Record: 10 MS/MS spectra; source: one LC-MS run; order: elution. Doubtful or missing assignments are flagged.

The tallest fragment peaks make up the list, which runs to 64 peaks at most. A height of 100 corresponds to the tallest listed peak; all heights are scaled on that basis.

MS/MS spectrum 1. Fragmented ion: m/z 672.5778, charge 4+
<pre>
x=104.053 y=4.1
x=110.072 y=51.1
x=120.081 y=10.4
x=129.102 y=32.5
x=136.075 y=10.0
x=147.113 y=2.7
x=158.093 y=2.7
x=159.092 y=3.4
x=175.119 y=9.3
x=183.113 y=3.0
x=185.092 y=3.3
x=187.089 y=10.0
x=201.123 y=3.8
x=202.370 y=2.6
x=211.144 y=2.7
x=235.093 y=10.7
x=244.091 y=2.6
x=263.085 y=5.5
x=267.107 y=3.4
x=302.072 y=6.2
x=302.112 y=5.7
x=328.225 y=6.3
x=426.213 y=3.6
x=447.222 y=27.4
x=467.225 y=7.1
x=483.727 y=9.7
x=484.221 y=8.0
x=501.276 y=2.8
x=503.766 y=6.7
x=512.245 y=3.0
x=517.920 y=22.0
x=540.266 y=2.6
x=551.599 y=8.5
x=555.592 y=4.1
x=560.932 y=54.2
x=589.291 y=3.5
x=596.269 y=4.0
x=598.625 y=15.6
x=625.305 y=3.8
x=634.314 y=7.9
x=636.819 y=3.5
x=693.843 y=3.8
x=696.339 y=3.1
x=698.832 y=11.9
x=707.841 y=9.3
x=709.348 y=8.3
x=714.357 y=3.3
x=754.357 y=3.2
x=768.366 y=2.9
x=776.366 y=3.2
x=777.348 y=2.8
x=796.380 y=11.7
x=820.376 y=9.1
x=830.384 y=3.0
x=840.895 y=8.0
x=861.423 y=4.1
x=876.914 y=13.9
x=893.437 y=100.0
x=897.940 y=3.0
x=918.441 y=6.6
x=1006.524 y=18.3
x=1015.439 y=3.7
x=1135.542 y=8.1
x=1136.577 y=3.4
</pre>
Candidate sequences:
- KANAPMTHDITSFHELPSLEYER as its M+1 isotope, 0.99
Theoretical neutral mass: 2685.2857 Da; Bonds covered: 14 of 22; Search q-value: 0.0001
Fragment matches: 893.44 is y7, 560.93 is b15+++, 110.07 is imm. H, 447.22 is y7++, 517.92 is b14+++, 1006.52 is y8, 598.63 is b16+++, 698.83 is b13-H2O++, 796.38 is y6, 120.08 is imm. F, 136.08 is imm. Y, 483.73 is b9++, 707.84 is b13++, 175.12 is y1, 709.35 is y5, 1135.54 is y9, 840.90 is b15++, 634.31 is b12++, 467.23 is y3, 503.77 is y8++, 918.44 is y15++, 104.05 is imm. M, 596.27 is y4, 201.12 is int. SL, 625.31 is b12-H2O++, 426.21 is b8++, 636.82 is y10++, 267.11 is int. HE, 185.09 is int. PS, 714.36 is b7, 776.37 is b14++, 696.34 is b7-H2O, 183.11 is b2-NH3, 158.09 is y1-NH3, 211.14 is int. LP, 540.27 is b10++

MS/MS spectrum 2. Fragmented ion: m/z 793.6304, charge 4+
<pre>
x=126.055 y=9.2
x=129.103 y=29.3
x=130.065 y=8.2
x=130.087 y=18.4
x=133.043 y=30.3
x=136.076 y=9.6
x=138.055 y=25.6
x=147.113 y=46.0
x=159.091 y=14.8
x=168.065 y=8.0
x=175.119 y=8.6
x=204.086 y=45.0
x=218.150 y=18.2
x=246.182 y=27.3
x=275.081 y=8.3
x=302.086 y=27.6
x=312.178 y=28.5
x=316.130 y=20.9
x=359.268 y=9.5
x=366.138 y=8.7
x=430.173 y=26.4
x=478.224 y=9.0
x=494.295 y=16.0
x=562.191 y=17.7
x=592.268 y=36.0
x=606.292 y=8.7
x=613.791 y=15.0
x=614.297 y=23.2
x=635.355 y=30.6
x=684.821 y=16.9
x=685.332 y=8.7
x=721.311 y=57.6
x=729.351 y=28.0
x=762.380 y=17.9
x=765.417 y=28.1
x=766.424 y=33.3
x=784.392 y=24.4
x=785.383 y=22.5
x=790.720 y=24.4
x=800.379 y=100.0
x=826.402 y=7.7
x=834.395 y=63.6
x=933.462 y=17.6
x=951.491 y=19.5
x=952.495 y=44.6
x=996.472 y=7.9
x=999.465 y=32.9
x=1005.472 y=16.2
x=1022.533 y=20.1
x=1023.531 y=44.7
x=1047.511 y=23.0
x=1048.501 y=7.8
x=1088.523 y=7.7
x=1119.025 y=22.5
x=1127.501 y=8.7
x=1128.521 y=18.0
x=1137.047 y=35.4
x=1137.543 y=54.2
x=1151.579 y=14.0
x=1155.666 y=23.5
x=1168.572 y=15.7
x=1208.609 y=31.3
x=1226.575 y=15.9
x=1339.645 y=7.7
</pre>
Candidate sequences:
- AADKDLDAPPGFDSGSHVQTLNVLENSSER as its M+2 isotope, 0.90
Theoretical neutral mass: 3168.4960 Da; Bonds covered: 12 of 29; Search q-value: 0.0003
Fragment matches: 800.38 is b8, 834.40 is y7, 721.31 is y6, 1137.54 is y21++ M+1, 592.27 is y5, 1137.05 is y21++, 729.35 is b7, 790.72 is y22+++, 1047.51 is y9, 1119.03 is b22++, 1128.52 is y21-NH3++, 933.46 is y8, 1005.47 is b20++, 1168.57 is b23++, 478.22 is y4, 175.12 is y1, 996.47 is b20-H2O++, 1088.52 is y20++

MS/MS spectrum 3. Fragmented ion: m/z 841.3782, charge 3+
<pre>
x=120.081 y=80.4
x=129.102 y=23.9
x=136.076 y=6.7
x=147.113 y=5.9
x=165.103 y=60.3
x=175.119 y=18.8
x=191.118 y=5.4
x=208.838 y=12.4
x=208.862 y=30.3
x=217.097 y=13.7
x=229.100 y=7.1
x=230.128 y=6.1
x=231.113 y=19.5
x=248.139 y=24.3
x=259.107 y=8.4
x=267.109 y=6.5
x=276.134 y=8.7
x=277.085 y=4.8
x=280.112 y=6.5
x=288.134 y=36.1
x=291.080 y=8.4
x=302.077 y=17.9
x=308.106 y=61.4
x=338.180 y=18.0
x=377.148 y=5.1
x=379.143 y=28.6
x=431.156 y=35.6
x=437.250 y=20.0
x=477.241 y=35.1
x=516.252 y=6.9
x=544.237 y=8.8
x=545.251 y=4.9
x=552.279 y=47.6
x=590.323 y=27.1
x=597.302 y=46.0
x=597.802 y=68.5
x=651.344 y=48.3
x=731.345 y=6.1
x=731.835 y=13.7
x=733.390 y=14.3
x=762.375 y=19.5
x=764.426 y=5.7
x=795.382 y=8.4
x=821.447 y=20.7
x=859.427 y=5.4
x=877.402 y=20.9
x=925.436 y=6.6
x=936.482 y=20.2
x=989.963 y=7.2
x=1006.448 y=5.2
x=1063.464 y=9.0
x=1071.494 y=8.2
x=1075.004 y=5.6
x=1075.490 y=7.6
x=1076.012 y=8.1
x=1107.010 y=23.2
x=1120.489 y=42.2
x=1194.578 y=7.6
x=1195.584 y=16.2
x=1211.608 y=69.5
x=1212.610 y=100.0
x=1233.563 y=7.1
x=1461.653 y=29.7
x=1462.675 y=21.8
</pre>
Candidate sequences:
- FC[Carbamidomethyl]AYEM[Oxidation]LKPMIGGEDGDIGTSGR as its M+2 isotope, 0.98
Theoretical neutral mass: 2519.1131 Da; Bonds covered: 15 of 22; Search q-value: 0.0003; Protein: Calcium-dependent mitochondrial ATP-magnesium/phosphate carrier protein 3 (APC3, Q9LY28); Species: Arabidopsis thaliana
Fragment matches: 120.08 is imm. F, 308.11 is b2, 1120.49 is y12, 477.24 is y5, 1461.65 is y15, 379.14 is b3, 590.32 is y6, 1107.01 is y21++, 877.40 is y9, 762.38 is y8, 175.12 is y1, 1063.46 is y11, 795.38 is y16++, 1071.49 is y20++, 989.96 is y19++, 1233.56 is y13, 136.08 is imm. Y, 925.44 is y18++, 280.11 is a2, 731.35 is y15++, 1006.45 is y10

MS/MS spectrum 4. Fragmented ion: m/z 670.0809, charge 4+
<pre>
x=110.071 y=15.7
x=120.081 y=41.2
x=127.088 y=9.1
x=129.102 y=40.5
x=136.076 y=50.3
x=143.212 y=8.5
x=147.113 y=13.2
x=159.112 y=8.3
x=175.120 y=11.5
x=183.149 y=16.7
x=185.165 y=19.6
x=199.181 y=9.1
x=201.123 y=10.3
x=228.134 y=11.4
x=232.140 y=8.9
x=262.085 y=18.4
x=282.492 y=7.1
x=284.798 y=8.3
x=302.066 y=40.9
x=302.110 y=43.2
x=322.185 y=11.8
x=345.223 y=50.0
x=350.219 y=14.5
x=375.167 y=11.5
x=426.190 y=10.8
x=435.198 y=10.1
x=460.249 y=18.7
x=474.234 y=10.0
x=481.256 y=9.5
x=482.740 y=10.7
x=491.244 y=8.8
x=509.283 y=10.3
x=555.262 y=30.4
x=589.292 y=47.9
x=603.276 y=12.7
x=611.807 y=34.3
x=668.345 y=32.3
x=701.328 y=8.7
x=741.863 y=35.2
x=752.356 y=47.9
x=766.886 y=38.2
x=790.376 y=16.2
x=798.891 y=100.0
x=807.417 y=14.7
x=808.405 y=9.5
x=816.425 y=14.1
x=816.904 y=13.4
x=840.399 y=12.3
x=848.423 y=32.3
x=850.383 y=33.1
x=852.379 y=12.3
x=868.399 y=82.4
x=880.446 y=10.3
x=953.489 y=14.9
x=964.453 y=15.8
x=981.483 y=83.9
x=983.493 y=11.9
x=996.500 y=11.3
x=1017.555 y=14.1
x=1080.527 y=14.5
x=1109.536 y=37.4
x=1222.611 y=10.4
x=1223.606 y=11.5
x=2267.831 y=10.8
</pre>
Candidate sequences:
- LVHMENSGLVNM[Oxidation]LLNDKYEDLGR as its M+1 isotope, 0.98
Theoretical neutral mass: 2675.3047 Da; Bonds covered: 16 of 22; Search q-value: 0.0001; Protein: Cullin-3A (CUL3A, Q9ZVH4); Species: Arabidopsis thaliana
Fragment matches: 798.89 is y13++, 981.48 is b9, 868.40 is b8, 136.08 is imm. Y, 345.22 is y3, 589.29 is y5, 752.36 is y6, 766.89 is y13-CH4SO++, 1109.54 is y9, 741.86 is y12++, 611.81 is y10++, 850.38 is b8-H2O, 668.35 is y11++, 848.42 is y14++, 555.26 is y9++, 185.17 is a2, 460.25 is y4, 262.09 is int. NM[Oxidation], 790.38 is y13-NH3++, 964.45 is b9-NH3, 110.07 is imm. H, 953.49 is a9, 350.22 is b3, 816.43 is y14-CH4SO++, 840.40 is a8, 1223.61 is y10 M+1, 375.17 is int. NM[Oxidation]L, 175.12 is y1, 228.13 is int. LN, 426.19 is b8-NH3++, 482.74 is b9-NH3++, 1222.61 is y10, 880.45 is y7, 474.23 is int. LVNM[Oxidation], 481.26 is b4, 232.14 is y2, 491.24 is b9++

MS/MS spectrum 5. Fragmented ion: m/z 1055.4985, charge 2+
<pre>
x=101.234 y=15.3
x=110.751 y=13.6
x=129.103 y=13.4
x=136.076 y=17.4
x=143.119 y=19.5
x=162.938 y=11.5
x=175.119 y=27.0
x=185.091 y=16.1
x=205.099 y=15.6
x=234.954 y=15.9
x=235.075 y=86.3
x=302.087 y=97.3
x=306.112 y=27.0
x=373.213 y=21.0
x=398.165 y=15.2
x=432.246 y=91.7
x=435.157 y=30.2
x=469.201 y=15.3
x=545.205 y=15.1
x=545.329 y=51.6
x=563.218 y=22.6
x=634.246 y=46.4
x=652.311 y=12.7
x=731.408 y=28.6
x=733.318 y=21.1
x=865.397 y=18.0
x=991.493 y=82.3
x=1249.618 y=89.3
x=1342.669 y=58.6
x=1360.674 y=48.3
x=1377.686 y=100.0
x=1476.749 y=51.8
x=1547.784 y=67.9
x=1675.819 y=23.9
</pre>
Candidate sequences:
- M[Oxidation]SAEGAAVQGSGW[Dioxidation]VWLGLDK, 0.80
Fragment matches: 1377.69 is y12, 432.25 is y4, 1249.62 is y11, 235.08 is b2, 1547.78 is y14, 1476.75 is y13, 545.33 is y5, 634.25 is b7, 435.16 is b4, 731.41 is y6, 306.11 is b3, 563.22 is b6, 733.32 is b8, 545.21 is b6-H2O, 129.10 is y1-H2O

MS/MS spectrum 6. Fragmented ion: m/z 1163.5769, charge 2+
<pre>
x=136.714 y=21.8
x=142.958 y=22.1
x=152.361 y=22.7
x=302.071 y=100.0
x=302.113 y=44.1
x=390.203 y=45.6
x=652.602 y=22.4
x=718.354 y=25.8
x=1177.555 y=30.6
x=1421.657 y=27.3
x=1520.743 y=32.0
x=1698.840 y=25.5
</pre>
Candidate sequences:
- IFEISDVVMLDESKDVGASNR as its M+2 isotope, 0.90
Theoretical neutral mass: 2323.1366 Da; Bonds covered: 5 of 20; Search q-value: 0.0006
Fragment matches: 390.20 is b3, 1520.74 is y14, 1177.56 is y11, 1421.66 is y13, 718.35 is y7

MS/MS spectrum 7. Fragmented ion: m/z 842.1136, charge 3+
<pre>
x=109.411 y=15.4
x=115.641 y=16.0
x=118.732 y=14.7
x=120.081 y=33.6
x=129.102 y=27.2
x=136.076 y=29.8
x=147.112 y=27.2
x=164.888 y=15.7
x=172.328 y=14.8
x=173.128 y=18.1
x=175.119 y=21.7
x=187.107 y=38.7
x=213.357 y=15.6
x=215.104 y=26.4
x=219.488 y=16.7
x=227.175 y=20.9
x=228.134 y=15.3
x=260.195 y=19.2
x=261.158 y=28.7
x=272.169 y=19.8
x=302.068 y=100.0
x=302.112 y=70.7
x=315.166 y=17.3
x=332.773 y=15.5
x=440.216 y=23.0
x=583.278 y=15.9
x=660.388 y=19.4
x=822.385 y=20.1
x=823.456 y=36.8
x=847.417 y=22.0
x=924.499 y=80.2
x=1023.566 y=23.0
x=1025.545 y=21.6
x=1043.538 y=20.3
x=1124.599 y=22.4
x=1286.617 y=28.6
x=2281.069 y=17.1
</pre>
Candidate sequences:
- DVVEKFEPVGGEITVTYESAILK as its M+1 isotope, 0.99
Theoretical neutral mass: 2522.3156 Da; Bonds covered: 11 of 22; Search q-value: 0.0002
Fragment matches: 924.50 is y8, 187.11 is a2, 823.46 is y7, 120.08 is imm. F, 136.08 is imm. Y, 1286.62 is b12, 129.10 is y1-H2O, 147.11 is y1, 215.10 is b2, 1023.57 is y9, 1124.60 is y10, 847.42 is b7, 227.18 is int. IL, 1043.54 is b9, 660.39 is y6, 260.20 is y2

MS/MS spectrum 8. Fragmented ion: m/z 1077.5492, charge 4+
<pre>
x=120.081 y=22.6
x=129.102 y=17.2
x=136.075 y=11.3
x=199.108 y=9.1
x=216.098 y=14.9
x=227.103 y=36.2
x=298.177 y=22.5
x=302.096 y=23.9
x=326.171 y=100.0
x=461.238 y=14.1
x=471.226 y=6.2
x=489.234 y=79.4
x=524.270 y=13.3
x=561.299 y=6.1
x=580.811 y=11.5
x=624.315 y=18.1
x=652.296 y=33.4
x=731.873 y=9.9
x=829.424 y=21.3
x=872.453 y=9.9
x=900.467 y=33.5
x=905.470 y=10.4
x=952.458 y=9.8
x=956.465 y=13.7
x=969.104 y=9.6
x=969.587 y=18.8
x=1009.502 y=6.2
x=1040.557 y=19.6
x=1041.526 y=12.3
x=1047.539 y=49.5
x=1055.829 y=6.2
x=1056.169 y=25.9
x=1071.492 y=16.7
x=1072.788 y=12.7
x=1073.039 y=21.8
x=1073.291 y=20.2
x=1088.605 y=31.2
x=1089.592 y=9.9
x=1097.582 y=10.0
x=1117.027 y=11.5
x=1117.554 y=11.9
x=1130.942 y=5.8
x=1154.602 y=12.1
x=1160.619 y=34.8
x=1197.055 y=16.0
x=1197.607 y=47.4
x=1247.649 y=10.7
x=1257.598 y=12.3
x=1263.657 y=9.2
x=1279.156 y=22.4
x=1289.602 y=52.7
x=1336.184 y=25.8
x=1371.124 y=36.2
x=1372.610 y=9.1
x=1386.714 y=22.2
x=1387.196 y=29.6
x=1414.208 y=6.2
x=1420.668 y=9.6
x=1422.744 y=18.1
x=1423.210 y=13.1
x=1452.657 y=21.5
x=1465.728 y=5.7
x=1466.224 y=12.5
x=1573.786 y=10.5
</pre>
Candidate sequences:
- KLTDEEIAFISQSATNYSNLAQAHAAENAKPLNVIEFEK as its M+2 isotope, 0.85
Theoretical neutral mass: 4304.1601 Da; Bonds covered: 14 of 38; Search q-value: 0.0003; Protein: Gamma carbonic anhydrase 1, mitochondrial (GAMMACA1, Q9FWR5); Species: Arabidopsis thaliana
Fragment matches: 1047.54 is b9, 1197.61 is y22++, 1160.62 is b10, 900.47 is b8, 1088.61 is y9, 1336.18 is y24++, 120.08 is imm. F, 1279.16 is y23++, 1386.71 is y25++, 1073.04 is prec-NH3++++ M+1, 829.42 is b7, 1073.29 is prec-NH3++++ M+2, 1040.56 is y19++, 129.10 is y1-H2O, 461.24 is int. EIAF, 956.47 is b17++, 524.27 is b9++, 1072.79 is prec-NH3++++, 1466.22 is y27++ M+1, 580.81 is b10++, 136.08 is imm. Y, 1247.65 is b11, 905.47 is y16++, 731.87 is b13++, 1465.73 is y27++

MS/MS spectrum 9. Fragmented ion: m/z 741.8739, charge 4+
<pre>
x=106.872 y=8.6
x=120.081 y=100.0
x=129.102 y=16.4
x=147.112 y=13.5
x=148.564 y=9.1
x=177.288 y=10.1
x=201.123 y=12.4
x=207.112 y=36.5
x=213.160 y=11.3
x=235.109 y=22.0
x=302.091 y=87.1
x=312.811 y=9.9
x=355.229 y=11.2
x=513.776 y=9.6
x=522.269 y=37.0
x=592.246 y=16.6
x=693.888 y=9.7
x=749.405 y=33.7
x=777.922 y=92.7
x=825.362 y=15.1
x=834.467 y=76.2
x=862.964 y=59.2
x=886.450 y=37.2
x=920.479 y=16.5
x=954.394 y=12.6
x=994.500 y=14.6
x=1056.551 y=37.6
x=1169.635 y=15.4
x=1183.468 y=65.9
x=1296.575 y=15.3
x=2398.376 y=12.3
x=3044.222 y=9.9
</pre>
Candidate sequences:
- KMYEC[Carbamidomethyl]IENDLLGSLQLGIHNISPYR as its M+1 isotope, 0.90
Theoretical neutral mass: 2962.4681 Da; Bonds covered: 10 of 24; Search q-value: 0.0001
Fragment matches: 777.92 is y14++, 834.47 is y15++, 1183.47 is b9, 1056.55 is y9, 886.45 is y7, 522.27 is y4, 749.41 is y6, 592.25 is b9++, 1169.64 is y10, 1296.58 is b10, 825.36 is b6, 954.39 is b7, 201.12 is int. SL

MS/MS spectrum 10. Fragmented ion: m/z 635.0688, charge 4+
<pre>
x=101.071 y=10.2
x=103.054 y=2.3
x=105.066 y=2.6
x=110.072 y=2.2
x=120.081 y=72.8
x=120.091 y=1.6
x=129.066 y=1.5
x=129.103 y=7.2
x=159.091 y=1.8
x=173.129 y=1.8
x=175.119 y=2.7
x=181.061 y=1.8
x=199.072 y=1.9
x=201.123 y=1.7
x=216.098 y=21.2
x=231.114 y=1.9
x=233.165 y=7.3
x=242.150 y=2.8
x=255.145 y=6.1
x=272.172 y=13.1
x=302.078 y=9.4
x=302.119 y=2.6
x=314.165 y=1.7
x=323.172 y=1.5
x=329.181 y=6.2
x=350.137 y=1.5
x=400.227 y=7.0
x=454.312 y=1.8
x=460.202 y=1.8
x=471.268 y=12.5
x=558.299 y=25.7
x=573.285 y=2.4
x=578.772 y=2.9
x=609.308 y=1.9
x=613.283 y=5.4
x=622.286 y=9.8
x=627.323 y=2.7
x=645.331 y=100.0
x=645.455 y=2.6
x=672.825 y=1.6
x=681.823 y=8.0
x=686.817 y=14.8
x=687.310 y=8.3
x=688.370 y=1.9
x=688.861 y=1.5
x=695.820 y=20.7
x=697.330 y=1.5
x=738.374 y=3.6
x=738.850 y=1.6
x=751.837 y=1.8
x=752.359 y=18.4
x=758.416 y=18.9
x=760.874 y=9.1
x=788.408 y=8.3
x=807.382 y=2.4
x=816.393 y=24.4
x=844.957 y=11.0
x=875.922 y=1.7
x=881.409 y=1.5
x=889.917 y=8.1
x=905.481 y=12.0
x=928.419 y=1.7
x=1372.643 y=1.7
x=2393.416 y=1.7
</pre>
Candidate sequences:
- KSEDLSMHLDSFLQFLSSAQPR as its M+1 isotope, 0.99
Theoretical neutral mass: 2535.2428 Da; Bonds covered: 15 of 21; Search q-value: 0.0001
Fragment matches: 645.33 is y6, 120.08 is imm. F, 558.30 is y5, 816.39 is b14++, 695.82 is b12++, 758.42 is y7, 752.36 is b13++, 686.82 is b12-H2O++, 272.17 is y2, 471.27 is y4, 905.48 is y8, 101.07 is imm. Q, 622.29 is b11++, 687.31 is b12-NH3++, 889.92 is b15++, 400.23 is y3, 255.15 is y2-NH3, 613.28 is b11-H2O++, 578.77 is b10++, 242.15 is int. LQ, 627.32 is y6-H2O, 175.12 is y1, 573.29 is b5, 807.38 is b14-H2O++, 110.07 is imm. H, 460.20 is b4, 173.13 is int. LS-CO, 314.17 is y6-H2O++, 201.12 is int. LS, 928.42 is b8, 881.41 is b15-NH3++, 350.14 is int. DSF, 323.17 is y6++

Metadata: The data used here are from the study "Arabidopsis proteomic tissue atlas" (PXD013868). Sample from Arabidopsis thaliana. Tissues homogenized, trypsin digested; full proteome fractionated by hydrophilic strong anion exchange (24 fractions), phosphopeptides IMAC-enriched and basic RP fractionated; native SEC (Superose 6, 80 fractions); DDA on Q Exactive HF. The sample: strain: Columbia-0; genotype: wild type. Protease for the digest: trypsin. Instrument: Q Exactive HF, HCD.